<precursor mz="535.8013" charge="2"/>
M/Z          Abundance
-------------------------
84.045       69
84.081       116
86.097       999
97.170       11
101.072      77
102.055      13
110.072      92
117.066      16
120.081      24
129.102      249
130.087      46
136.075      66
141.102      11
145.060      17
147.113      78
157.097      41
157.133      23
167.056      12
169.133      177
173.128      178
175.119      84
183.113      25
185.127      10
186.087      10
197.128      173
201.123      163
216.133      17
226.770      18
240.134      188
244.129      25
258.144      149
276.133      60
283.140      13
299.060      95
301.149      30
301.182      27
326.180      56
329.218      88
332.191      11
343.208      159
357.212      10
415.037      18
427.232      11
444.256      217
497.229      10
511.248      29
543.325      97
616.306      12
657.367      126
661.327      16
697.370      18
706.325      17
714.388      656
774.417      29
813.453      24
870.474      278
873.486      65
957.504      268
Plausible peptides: {"ISGVGNVTPAR": 0.99}
Precursor mass error: +0.0 ppm | Share of listed intensity explained: 74% | Bond coverage: 9 of 10 | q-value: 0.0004 | Observed mass: 1069.588 Da | Order not fixed by the main ion series: P9-A10
Annotation: 86.097: imm(L/I); 714.388: y7; 870.474: y9; 957.504: y10; 129.102: internal GV-CO; 444.256: y4; 240.134: b3-H2O; 173.128: a2; 201.123: b2; 343.208: y3; 258.144: b3; 657.367: y6; 543.325: y5; 329.218: a4; 175.119: y1; 326.180: y3-NH3; 157.097: internal GV; 301.149: internal SGVG; 511.248: b6-NH3; 183.113: b2-H2O; 244.129: internal SGV; 813.453: y8; 145.060: internal SG; 117.066: internal SG-CO; 427.232: y4-NH3; 357.212: b4

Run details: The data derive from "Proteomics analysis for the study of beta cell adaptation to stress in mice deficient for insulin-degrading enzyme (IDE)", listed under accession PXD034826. The origin of the sample is Mus musculus. The sample: strain: NOD; material: pancreatic islets. Protease: trypsin. Instrument of acquisition: timsTOF. Charge deconvolution was applied to those fragments whose charge was readable.